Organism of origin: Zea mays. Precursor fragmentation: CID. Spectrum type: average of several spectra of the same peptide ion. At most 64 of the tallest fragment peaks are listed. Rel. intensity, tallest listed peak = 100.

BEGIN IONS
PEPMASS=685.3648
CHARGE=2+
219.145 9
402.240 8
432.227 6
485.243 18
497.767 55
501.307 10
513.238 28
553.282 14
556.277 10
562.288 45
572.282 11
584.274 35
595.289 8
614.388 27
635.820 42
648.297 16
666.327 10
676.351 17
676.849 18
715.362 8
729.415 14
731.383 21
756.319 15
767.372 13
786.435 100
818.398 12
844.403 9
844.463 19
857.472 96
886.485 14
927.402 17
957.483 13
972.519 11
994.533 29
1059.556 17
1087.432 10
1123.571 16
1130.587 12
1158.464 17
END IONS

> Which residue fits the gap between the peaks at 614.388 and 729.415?
Taking the difference yields 115.027, in agreement with aspartate (D), residue mass 115.027.

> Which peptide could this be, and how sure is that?
VFEHAGDLVNIR (confident)

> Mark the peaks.
219.145  a2
402.240  y3
485.243  a4
497.767  y9²⁺
501.307  y4
513.238  b4
553.282  y10-H2O²⁺
556.277  a5
562.288  y10²⁺
584.274  b5
614.388  y5
635.820  y11²⁺
676.351  prec-H2O²⁺
676.849  prec-H2O²⁺+i
729.415  y6
756.319  b7
786.435  y7
857.472  y8
994.533  y9
1123.571  y10

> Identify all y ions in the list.
y3, y4, y5, y6, y7, y8, y9, y10 and y11.

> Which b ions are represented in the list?
b4, b5 and b7.

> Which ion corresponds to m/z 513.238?
m/z 513.238 is due to b4, that is, the first 4 residues (VFEH), charge 1+.